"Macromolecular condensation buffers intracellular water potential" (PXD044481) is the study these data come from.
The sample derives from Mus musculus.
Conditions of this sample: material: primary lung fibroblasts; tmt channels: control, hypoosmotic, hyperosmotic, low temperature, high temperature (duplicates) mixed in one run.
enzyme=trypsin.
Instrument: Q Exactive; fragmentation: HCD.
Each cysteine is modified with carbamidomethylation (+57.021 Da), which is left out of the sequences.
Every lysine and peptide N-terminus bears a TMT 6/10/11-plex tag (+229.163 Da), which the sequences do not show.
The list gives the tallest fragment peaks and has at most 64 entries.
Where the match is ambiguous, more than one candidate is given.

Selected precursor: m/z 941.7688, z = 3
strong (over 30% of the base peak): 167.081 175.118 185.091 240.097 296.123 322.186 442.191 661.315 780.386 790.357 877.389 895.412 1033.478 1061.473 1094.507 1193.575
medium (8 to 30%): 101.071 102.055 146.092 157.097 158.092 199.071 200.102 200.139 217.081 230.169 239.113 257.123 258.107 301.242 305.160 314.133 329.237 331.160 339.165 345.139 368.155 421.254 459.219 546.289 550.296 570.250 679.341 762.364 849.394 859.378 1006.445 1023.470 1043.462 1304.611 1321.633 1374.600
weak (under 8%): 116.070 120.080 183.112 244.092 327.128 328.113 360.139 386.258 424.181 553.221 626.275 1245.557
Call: VGCDESPSPSEQQVAQDTEEVFR
Confidence: very high, 99%
Alternative assignments: n/a
Modifications: only the fixed ones
Error: -0.8 ppm
Share of listed intensity explained: 92%
Backbone bonds with an ion: 20 of 22
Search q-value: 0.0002
Order not fixed by the main ion series: P7-S8, P9-S10
Peak labels:
mz,ion
101.071,immonium Q
102.055,immonium E
120.080,immonium F
157.097,SP-28 internal
158.092,y1-17
167.081,SP-18 internal
175.118,y1
185.091,SP internal
199.071,ES-18 internal
200.102,AQ internal
217.081,ES internal
230.169,tag ion
240.097,EQ-18 internal
244.092,QD internal
257.123,QQ internal
258.107,EQ internal
296.123,ESP-18 internal
301.242,a1
305.160,y2-17
314.133,ESP internal
322.186,y2
327.128,SEQ-18 internal
329.237,b1
345.139,SEQ internal
360.139,TEE internal
386.258,b2
421.254,y3
442.191,PSEQ internal
546.289,b3
550.296,y4
570.250,PSEQQ internal
626.275,PSPSEQ internal
661.315,b4
679.341,y5
762.364,a5
780.386,y6
790.357,b5
849.394,a6
859.378,b6-18
877.389,b6
895.412,y7
1006.445,y8-17
1023.470,y8
1033.478,a8
1043.462,b8-18
1061.473,b8
1094.507,y9
1193.575,y10
1245.557,b10
1304.611,y11-17
1321.633,y11
1374.600,b11